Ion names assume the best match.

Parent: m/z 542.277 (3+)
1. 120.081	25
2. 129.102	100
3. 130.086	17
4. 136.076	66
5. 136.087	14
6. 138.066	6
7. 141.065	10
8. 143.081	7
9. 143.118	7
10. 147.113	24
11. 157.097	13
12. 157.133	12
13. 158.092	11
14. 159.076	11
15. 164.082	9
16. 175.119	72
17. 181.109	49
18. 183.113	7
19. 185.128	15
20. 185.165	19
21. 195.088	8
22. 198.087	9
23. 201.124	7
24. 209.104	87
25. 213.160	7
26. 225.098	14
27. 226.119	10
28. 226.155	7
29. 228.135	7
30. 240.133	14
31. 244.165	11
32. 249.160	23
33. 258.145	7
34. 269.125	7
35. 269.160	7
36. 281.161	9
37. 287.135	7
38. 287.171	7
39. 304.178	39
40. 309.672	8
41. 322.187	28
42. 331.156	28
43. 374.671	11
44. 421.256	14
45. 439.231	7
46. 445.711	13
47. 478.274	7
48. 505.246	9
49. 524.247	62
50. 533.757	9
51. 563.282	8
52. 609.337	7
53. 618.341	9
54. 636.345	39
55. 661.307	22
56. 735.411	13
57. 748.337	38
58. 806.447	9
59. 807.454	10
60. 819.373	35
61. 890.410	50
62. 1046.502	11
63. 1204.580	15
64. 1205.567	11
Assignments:
129.102	int. VG-28
136.076	immonium Y
141.065	int. GT-18
143.081	int. AA
157.097	int. VG
157.133	int. AL-28
158.092	y1-17
159.076	int. GT
175.119	y1
181.109	a2
185.128	int. AL
185.165	int. LV-28
195.088	int. HG
209.104	b2
213.160	int. LV
225.098	int. SH
228.135	int. GVA
240.133	int. VGT-18
258.145	int. VGT
281.161	b6-18^2+
287.135	y2-17
304.178	b3-18
309.672	b7-18^2+
322.187	b3
331.156	y5^2+
374.671	y6^2+
421.256	b4
445.711	y8^2+
478.274	b5
524.247	y4
618.341	b7-18
636.345	b7
661.307	y5
735.411	b8
748.337	y6
806.447	b9
819.373	y7
890.410	y8
1046.502	y10
1204.580	y12
Sequence: HALVGTGVAASHGYER - almost certain, 99%
Modified residues: none
Molecular formula: C70H109N23O22
Cleavages seen: 12 of 15
Protein: Uncharacterized protein (TDE_2439, Q73JP3)
Protein positions: 329-344
Taxon: Treponema denticola
Order not shown by the fragments: H1-A2, G13-E15

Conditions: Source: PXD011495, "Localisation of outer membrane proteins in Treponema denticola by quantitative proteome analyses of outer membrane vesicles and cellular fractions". The sample derives from Treponema denticola ATCC 35405. Recorded for this sample: strain: ATCC 35405. Enzymatic digestion was performed using trypsin. Data acquired on Q Exactive.